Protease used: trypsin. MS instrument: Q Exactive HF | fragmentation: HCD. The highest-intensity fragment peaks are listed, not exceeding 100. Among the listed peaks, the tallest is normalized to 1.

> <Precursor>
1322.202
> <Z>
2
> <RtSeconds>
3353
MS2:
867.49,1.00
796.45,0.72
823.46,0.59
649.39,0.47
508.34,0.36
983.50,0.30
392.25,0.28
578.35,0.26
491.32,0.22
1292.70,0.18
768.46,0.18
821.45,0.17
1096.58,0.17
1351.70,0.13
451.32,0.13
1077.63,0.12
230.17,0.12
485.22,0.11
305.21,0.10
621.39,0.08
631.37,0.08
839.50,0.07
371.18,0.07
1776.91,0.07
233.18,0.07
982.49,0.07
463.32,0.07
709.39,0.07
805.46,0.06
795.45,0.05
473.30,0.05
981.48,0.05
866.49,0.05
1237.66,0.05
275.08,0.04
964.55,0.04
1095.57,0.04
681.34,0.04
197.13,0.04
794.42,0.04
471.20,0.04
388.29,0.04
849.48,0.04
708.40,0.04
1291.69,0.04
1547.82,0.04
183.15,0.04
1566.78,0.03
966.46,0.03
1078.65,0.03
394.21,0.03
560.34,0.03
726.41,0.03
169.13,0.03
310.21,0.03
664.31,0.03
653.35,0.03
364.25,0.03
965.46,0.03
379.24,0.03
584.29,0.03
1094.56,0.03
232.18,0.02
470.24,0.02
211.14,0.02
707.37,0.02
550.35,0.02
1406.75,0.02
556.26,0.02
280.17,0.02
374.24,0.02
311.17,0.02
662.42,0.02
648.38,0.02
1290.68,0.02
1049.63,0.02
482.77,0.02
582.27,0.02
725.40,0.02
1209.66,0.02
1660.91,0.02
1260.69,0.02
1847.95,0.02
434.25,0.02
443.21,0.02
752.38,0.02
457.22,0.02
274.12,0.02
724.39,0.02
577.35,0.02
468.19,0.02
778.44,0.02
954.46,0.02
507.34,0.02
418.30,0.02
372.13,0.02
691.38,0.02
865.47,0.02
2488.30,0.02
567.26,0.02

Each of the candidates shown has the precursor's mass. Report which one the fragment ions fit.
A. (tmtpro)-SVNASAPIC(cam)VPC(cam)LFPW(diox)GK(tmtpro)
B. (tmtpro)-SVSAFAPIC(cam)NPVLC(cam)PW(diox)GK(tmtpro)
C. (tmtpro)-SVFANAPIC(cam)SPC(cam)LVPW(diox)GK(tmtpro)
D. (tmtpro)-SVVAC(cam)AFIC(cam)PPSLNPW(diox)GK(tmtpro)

Candidate B: (tmtpro)-SVSAFAPIC(cam)NPVLC(cam)PW(diox)GK(tmtpro). The number of matched b and y ions is 6 for A, 23 for B, 8 for C and 7 for D.

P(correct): 90%
Labelled peaks:
b6: 867.49
b5: 796.45
y4: 823.46
b4: 649.39
y2: 508.34
y5: 983.50
b1: 392.25
b3: 578.35
b2: 491.32
y8: 1292.70
a5: 768.46
y6: 1096.58
b10: 1351.70
y1: 451.32
b8: 1077.63
int PIC(cam)N: 485.22
tag ion: 305.21
a4: 621.39
b4-H2O: 631.37
a6: 839.50
int PIC(cam): 371.18
y12: 1776.91
a2: 463.32
y3-NH3: 709.39
y4-H2O: 805.46
b2-H2O: 473.30
b9: 1237.66
int C(cam)N: 275.08
b7: 964.55
int PIC(cam)NPV: 681.34
int PV: 197.13
int C(cam)NPV: 471.20
b6-H2O: 849.48
y3-H2O: 708.40
b12: 1547.82
int PI-CO: 183.15
y10: 1566.78
y5-NH3: 966.46
b3-H2O: 560.34
y3: 726.41
int PV-CO: 169.13
int PVL: 310.21
a1: 364.25
int PVLC(cam): 470.24
int PI: 211.14
a3: 550.35
y9: 1406.75
int NPV: 311.17
a8: 1049.63
int PIC(cam)NP: 582.27
a9: 1209.66
b13: 1660.91
y13: 1847.95
int IC(cam): 274.12
b5-H2O: 778.44
int C(cam)NP: 372.13